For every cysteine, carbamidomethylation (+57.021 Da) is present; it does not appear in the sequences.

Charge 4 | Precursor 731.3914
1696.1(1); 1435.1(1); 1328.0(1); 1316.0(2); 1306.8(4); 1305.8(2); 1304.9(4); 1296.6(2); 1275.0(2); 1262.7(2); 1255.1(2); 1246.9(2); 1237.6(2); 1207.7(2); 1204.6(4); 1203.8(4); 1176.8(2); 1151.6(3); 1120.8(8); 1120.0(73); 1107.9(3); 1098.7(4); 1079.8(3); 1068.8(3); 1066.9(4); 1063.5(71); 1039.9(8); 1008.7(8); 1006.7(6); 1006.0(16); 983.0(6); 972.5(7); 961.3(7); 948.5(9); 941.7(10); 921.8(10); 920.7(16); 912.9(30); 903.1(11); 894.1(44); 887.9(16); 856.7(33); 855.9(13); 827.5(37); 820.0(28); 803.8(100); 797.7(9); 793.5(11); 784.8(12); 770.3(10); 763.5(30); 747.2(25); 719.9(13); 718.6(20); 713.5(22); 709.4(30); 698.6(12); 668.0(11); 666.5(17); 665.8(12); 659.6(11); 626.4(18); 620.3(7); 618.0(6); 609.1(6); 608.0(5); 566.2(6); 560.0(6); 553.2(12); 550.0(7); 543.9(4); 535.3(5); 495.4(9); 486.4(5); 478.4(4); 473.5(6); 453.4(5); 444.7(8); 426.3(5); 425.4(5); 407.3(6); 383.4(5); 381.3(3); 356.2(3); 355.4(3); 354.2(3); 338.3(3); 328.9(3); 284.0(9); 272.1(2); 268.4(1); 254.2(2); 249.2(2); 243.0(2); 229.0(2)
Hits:
1. ELLSAGIIDDAWLAEIEAEHK(+8)DIINK(+8)	99%
Elemental formula: C118[13C]12H208N28[15N]4O43; Share of listed intensity explained: 56%; Bonds covered: 14 of 25; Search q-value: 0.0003; Organism: Staphylococcus aureus; Measured neutral mass: 2921.536 Da; Order not shown by the fragments: E1-L2, L3-S4, A14-I16, A18-D22, I23-K26
Peaks accounted for: b2 at 243.0; b3-H2O at 338.3; y4 at 495.4; b6-H2O at 553.2; y15^3+ at 609.1; b7-H2O at 666.5; y18^3+ at 709.4; y19^3+ at 747.2; y13^2+ at 763.5; y20^3+ at 784.8; y21^3+ at 803.8; y14^2+ at 820.0; y22^3+ at 827.5; b16^2+ at 855.9; y24^3+ at 894.1; y15^2+ at 912.9; b17^2+ at 920.7; y16^2+ at 948.5; y17^2+ at 1006.0; y18^2+ at 1063.5; b11 at 1098.7; y19^2+ at 1120.0

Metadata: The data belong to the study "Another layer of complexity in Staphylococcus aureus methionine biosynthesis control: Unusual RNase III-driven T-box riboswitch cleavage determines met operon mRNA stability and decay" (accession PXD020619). Sample: Staphylococcus aureus subsp. aureus str. Newman. The sample: strain: Newman; material: cells; medium: chemically defined medium without methionine; treatment: methionine addition after methionine deprivation; dose: 10 mM methionine. Protease for the digest: trypsin. The fragment scans are low resolution (about ±0.5 m/z).